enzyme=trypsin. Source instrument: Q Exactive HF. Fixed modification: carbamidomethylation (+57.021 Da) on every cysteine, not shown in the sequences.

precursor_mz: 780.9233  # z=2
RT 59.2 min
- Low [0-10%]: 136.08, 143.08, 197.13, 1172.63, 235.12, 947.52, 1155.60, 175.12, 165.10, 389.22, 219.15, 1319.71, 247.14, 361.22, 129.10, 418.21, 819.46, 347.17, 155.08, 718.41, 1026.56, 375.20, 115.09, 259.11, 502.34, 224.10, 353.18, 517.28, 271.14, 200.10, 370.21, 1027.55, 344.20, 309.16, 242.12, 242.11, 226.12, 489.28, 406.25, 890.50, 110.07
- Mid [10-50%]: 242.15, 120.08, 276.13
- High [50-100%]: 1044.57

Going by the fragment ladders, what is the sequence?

Taking the precursor at m/z 780.9233 with its charge of 2+, we get a neutral mass of 1559.832 Da.

The y series goes from the C-terminus, and its starting value is water plus a proton (19.018):
y1 175.12: +156.10 = R
y 502.34: +327.22 = a stretch of undetermined residues
y 718.41: +216.07 = a gap consistent with D + T, or E + S
y 819.46: +101.05 = T
y 890.50: +71.04 = A
y 947.52: +57.02 = G
y 1044.57: +97.05 = P
y 1172.63: +128.06 = Q
y 1319.71: +147.08 = F
From the end of the y ladder to the whole peptide (MH+): 241.13 = a gap consistent with L/I + Q

The b ladder begins at 1.007 (a proton) and is read from the N-terminus:
b2 143.08: +142.07 = tentatively A + A
b3 242.15: +99.07 = V
b4 389.22: +147.07 = F
b5 517.28: +128.06 = Q

Partial sequence: <142.07>VFQPGAT<216.07><327.22>R.

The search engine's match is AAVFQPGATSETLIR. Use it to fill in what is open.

142.07 Da is AA, whose residues add up to 142.074.
216.07 Da is SE, whose residues add up to 216.075.
327.22 Da is TLI, whose residues add up to 327.216.
Its calculated mass is 1559.831 Da, and the precursor gives 1559.832.

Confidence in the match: almost certain, 99%
Peak annotations: 1044.57: y10, 242.15: b3, 120.08: imm. F, 276.13: int. FQ, 143.08: b2, 1172.63: y11, 947.52: y9, 1155.60: y11-NH3, 175.12: y1, 389.22: b4, 219.15: int. VF-CO, 1319.71: y12, 247.14: int. VF, 361.22: a4, 819.46: y7, 155.08: int. PG, 718.41: y6, 1026.56: y10-H2O, 375.20: int. VFQ, 115.09: a2, 502.34: y4, 517.28: b5, 1027.55: y10-NH3, 226.12: int. QP, 489.28: a5, 890.50: y8